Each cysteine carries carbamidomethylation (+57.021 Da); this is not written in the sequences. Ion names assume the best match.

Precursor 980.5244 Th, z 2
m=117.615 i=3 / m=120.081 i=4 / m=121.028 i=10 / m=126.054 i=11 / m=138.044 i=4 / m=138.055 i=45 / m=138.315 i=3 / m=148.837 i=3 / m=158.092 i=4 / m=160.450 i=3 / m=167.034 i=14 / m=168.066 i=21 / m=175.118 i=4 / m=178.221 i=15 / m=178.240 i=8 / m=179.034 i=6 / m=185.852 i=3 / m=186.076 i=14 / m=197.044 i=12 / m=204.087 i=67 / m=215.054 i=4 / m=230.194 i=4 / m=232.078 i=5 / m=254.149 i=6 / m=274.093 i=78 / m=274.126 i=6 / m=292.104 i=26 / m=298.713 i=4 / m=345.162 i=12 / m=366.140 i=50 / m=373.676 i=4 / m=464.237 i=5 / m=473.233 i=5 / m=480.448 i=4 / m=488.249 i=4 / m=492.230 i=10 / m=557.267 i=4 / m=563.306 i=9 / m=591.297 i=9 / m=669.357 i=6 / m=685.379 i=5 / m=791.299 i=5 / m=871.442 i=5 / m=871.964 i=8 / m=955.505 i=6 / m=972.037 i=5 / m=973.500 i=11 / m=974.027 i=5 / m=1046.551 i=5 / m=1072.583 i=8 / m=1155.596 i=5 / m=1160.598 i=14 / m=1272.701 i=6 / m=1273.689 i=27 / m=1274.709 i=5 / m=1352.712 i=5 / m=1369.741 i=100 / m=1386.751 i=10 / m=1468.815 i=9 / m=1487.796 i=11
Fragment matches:
- y1, 175.118
- y9, 1072.583
- y11, 1272.701
- y12, 1369.741
- y12 2+, 685.379
- y13, 1468.815
- b2, 232.078
- b3, 345.162
- b4, 492.230
- b5, 591.297
- y1-NH3, 158.092
- y12-NH3, 1352.712
- a4, 464.237
- a5, 563.306
- immonium F, 120.081
Best candidate: ACLFVPSIDLLNQNSLR (highly likely, 90%)
Modified residues: only the fixed ones
Elemental formula: C86H142N24O26S
Theoretical neutral mass: 1959.0248 Da
Explained intensity: 26%
Bond coverage: 7 of 16
Order not fixed by the main ion series: A1-C2, S7-I8, D9-L16

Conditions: The peptides come from proteins digested with trypsin. The peptide ions were fragmented by HCD; the mass spectrometer was Orbitrap Fusion Lumos.